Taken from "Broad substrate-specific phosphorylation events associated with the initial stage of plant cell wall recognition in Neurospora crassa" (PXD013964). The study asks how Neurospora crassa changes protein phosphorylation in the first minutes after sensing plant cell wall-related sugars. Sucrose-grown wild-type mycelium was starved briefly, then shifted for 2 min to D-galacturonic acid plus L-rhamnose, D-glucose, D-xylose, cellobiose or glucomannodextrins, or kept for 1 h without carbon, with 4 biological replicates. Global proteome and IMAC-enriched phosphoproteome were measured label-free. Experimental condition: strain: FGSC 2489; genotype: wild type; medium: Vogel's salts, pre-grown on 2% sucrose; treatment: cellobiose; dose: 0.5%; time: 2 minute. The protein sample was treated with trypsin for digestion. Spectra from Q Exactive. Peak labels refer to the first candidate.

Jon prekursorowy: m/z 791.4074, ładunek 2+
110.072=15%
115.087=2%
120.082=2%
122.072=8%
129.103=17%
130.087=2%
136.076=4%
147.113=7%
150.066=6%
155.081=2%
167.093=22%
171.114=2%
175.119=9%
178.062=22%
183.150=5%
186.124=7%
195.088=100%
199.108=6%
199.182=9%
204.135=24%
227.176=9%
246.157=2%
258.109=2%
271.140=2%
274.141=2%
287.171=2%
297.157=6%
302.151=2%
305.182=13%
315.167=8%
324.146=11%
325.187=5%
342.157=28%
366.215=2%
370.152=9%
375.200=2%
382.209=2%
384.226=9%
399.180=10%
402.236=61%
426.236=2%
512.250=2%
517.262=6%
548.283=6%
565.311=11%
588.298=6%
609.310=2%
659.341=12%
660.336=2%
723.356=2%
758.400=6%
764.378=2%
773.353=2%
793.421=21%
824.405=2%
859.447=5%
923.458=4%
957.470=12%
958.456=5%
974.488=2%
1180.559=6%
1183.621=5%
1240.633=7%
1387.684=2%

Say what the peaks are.
110.072 -> Imm-H, 120.082 -> Imm-F, 129.103 -> y1-H2O+, 130.087 -> y1-NH3+, 147.113 -> y1+, 155.081 -> internal-GP, 167.093 -> a2+, 171.114 -> internal-VA, 186.124 -> y2-H2O+, 195.088 -> b2+, 199.108 -> internal-PT, 204.135 -> y2+, 258.109 -> internal-AAD, 287.171 -> y3-H2O+, 297.157 -> internal-NTV-H2O, 302.151 -> internal-FGP, 305.182 -> y3+, 315.167 -> internal-NTV, 324.146 -> b3-H2O+, 325.187 -> internal-PLN, 342.157 -> b3+, 382.209 -> internal-GPLN, 384.226 -> y4-H2O+, 399.180 -> b4+, 402.236 -> y4+, 426.236 -> internal-PLNT, 517.262 -> y5+, 588.298 -> y6+, 609.310 -> b6+, 659.341 -> y7+, 723.356 -> b7+, 758.400 -> y8+, 824.405 -> b8+, 859.447 -> y9+, 923.458 -> b9+, 1180.559 -> b12+, 1183.621 -> y12+, 1240.633 -> y13+

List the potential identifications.
GHFGPLNTVAADPTGK
Conf.: near certain, 99%

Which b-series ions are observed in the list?
b2, b3, b4, b6, b7, b8, b9 and b12.

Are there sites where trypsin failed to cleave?
The peptide contains none.